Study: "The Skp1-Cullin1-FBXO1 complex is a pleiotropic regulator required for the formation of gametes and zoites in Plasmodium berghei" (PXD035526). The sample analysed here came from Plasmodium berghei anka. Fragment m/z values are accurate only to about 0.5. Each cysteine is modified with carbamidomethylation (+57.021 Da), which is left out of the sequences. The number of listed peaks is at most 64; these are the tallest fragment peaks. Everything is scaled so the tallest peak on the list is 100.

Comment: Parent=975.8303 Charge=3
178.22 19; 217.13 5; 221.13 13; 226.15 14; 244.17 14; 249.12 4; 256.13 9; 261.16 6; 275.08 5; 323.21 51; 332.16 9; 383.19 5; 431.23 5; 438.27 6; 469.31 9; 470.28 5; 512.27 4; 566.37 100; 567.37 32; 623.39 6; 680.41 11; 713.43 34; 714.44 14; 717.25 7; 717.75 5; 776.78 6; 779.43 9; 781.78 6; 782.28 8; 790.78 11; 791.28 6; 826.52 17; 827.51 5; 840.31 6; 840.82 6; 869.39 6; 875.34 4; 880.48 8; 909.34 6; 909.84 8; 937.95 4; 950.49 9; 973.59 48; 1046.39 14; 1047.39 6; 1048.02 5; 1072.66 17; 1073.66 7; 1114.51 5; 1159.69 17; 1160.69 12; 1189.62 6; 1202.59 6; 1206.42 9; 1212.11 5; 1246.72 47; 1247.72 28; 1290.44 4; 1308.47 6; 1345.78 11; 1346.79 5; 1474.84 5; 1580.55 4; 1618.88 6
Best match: unidentified